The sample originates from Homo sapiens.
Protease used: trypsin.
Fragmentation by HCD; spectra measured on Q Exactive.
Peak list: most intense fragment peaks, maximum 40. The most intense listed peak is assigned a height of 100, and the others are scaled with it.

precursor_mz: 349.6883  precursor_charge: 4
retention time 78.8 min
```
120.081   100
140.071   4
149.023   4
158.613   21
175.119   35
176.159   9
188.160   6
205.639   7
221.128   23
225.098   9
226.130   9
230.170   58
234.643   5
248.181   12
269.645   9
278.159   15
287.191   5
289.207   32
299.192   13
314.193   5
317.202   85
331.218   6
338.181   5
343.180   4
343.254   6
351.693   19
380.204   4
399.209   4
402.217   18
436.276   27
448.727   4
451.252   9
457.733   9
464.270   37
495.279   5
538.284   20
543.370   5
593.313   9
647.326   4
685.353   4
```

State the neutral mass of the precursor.
1394.724 Da, i.e. (m/z − 1.00728) × 4.

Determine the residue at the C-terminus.
R = arginine.

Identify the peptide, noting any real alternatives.
(tmt)-SFETFSHRR
Confidence: confident, 99%

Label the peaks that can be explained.
m/z 175.119: y1 +R
m/z 331.218: y2 +R
m/z 234.643: y3^2 +H
m/z 278.159: y4^2 +S
m/z 351.693: y5^2 +F
m/z 402.217: y6^2 +T
m/z 317.202: b1 +(tmt)-S
m/z 464.270: b2 +F
m/z 593.313: b3 +E
m/z 314.193: y2-NH3
m/z 451.252: y3-NH3
m/z 226.130: y3-NH3^2
m/z 538.284: y4-NH3
m/z 269.645: y4-NH3^2
m/z 685.353: y5-NH3
m/z 343.180: y5-NH3^2
m/z 457.733: y7-H2O^2
m/z 289.207: a1
m/z 436.276: a2
m/z 225.098: int. SH
m/z 120.081: immonium F
m/z 230.170: intact tag

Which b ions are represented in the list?
b1, b2 and b3.

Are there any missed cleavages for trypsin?
Yes: after R8 (1 in all).